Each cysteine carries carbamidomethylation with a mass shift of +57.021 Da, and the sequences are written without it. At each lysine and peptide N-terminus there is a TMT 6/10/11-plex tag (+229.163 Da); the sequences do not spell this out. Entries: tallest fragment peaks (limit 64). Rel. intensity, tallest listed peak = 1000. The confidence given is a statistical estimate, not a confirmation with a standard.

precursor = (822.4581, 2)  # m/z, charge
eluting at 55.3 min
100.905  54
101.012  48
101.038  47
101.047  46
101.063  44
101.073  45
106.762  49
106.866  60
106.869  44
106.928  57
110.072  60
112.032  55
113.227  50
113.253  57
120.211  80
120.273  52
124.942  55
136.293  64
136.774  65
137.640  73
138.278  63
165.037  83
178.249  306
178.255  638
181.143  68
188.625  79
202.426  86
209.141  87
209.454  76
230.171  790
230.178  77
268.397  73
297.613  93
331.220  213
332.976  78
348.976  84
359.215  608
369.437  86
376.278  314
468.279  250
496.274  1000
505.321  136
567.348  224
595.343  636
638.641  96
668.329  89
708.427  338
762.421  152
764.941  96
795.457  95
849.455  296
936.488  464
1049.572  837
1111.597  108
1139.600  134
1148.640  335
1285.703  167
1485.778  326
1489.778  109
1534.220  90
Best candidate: EHVLSSQEEK
Match confidence: 99%
Next best: n/a
Modifications: only the fixed ones
Molecular formula: C65[13C]8H120N16[15N]2O24
Theoretical neutral mass: 1642.8932 Da
Error: +5.1 ppm
Matched intensity: 65%
Cleavages seen: 8 of 9
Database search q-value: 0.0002
Protein match: Oligopeptidase F (Dhaf_3050, B8G012)
Residues: 150-159
Protein's organism: Desulfitobacterium hafniense
Precursor neutral mass: 1642.902 Da
What each peak is: b2 (496.274) | y7 (1049.572) | whole tag (230.171) | b3 (595.343) | b1 (359.215) | y6 (936.488) | b4 (708.427) | y8 (1148.640) | y1 (376.278) | y5 (849.455) | a2 (468.279) | a3 (567.348) | a1 (331.220) | y9 (1285.703) | y4 (762.421) | y2 (505.321) | b8 (1139.600) | a8 (1111.597) | b5 (795.457) | imm H (110.072)

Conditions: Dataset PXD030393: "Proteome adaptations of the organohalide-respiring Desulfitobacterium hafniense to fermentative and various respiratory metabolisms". Sample organism: Desulfitobacterium hafniense DCB-2. Experimental condition: strain: DCB-2; material: cells; extract: OFF-Gel peptide fraction; fraction: 02. Proteolysis: trypsin. Mass spectrometer Orbitrap Fusion Lumos, fragmentation HCD.